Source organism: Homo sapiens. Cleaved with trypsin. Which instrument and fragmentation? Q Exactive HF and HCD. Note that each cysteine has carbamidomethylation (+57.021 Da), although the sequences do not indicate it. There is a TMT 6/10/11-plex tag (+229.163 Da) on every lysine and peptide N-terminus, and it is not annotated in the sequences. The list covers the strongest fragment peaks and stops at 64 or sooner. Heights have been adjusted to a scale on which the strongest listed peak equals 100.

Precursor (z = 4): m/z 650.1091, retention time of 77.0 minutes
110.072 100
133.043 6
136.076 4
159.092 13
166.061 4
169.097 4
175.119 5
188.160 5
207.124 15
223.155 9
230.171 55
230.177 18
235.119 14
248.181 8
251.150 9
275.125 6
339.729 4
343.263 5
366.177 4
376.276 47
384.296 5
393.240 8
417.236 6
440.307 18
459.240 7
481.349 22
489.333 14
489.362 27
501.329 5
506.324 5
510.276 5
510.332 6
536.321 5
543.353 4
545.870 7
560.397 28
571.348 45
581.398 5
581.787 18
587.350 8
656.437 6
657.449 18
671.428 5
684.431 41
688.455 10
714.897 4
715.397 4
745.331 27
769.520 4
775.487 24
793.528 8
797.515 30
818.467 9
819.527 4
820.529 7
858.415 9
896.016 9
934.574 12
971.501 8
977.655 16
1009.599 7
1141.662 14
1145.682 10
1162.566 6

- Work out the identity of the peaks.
  376.276 is y1+ +K, 489.362 is y2+ +L, 560.397 is y3+ +A, 688.455 is y4+ +Q, 775.487 is y5+ +S, 1009.599 is y7+ +PH, 440.307 is b2+ +PL, 571.348 is b3+ +M, 684.431 is b4+ +I, 797.515 is b5+ +I, 934.574 is b6+ +H, 536.321 is b7++ +H, 714.897 is b10++ +LDE, 671.428 is y4-NH3+, 543.353 is a3+, 656.437 is a4+, 769.520 is a5+, 207.124 is PH-CO internal, 223.155 is IH-CO internal, 235.119 is PH internal, 251.150 is IH internal, 275.125 is HH internal, 366.177 is HLD internal, 110.072 is imm H, 133.043 is imm C(cam), 230.171 is whole tag, 715.397 is b10++ M+1

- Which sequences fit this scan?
  PLMIIHHLDECPHSQALK
Estimated confidence: confident

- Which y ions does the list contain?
  y1, y2, y3, y4, y5 and y7.

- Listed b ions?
  b2, b3, b4, b5, b6, b7 and b10.